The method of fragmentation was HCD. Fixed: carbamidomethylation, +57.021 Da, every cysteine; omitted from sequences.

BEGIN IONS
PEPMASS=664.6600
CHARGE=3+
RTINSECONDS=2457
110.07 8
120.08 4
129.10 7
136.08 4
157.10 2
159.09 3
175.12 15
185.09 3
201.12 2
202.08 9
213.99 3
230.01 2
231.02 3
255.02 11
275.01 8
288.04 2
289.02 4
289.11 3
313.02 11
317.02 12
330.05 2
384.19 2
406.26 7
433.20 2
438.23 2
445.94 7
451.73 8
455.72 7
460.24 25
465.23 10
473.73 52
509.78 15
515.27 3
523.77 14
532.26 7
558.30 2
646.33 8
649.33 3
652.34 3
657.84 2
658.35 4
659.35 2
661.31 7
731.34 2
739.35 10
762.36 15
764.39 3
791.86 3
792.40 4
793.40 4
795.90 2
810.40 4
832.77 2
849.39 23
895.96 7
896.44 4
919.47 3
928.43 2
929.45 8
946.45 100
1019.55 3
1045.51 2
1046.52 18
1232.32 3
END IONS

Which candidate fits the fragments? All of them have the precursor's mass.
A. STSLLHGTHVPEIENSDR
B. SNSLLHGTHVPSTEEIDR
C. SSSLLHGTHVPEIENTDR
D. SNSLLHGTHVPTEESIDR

Candidate B, SNSLLHGTHVPSTEEIDR.

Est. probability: 90%
Fragment assignments:
175.12	y1
532.26	y4
661.31	y5
762.36	y6
849.39	y7
946.45	y8
473.73	y8++
1045.51	y9
739.35	y13++
795.90	y14++
895.96	y16++
202.08	b2
289.11	b3
652.34	b6
810.40	b8
1046.52	b10
523.77	b10++
928.43	y8-H2O
384.19	b4-H2O
792.40	b8-H2O
929.45	b9-H2O
465.23	b9-H2O++
157.10	internal PS-CO
185.09	internal PS
201.12	internal SL
433.20	internal HGTH
110.07	H immonium
793.40	b8-H2O M+1